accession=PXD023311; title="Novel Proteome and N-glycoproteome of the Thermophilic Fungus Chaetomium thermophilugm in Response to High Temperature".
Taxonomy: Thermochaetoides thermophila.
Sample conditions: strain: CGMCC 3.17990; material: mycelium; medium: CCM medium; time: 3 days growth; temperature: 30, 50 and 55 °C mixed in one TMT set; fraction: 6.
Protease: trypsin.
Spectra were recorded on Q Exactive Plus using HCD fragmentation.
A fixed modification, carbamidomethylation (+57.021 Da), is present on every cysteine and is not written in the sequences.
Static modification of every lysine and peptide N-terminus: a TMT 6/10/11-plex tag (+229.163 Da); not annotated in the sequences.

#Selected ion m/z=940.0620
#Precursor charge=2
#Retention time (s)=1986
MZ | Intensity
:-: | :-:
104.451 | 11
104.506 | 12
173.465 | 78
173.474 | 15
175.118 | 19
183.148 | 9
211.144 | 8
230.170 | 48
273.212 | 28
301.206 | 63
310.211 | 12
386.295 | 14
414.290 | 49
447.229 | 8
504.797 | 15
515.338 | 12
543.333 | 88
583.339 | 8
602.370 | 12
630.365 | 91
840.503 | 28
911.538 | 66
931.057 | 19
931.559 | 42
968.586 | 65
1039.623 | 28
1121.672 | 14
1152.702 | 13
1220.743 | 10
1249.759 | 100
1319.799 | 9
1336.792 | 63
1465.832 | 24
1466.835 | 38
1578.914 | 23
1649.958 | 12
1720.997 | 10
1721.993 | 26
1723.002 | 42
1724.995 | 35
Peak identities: 175.118 -> y1 +R | 447.229 -> y4 +ASN | 968.586 -> y9 | 1039.623 -> y10 +A | 1152.702 -> y11 +I | 1249.759 -> y12 +P | 1336.792 -> y13 +S | 1465.832 -> y14 +E | 1578.914 -> y15 +L | 301.206 -> b1 +A | 414.290 -> b2 +L | 543.333 -> b3 +E | 630.365 -> b4 +S | 840.503 -> b6 +PI | 911.538 -> b7 +A | 1121.672 -> b9 +PI | 1220.743 -> b10 +V | 1319.799 -> b11 +V | 273.212 -> a1 | 386.295 -> a2 | 515.338 -> a3 | 602.370 -> a4 | 931.057 -> precursor-H2O^2 | 183.148 -> internal PI-CO | 211.144 -> internal PI | 310.211 -> internal PIV | 230.170 -> whole tag | 1466.835 -> y14 M+1
Match: ALESPIAPIVVLASNR - almost certain, 99%
Monoisotopic mass: 1878.1141 Da; Precursor error: -2.5 ppm; Intensity explained: 76%; Cleavages seen: 12 of 15; Protein: RuvB-like helicase (CTHT_0006820, G0RYI5); Location: 319-334; Protein's organism: Chaetomium thermophilum; Neutral mass: 1878.109 Da; Order not shown by the fragments: P8-I9, A13-N15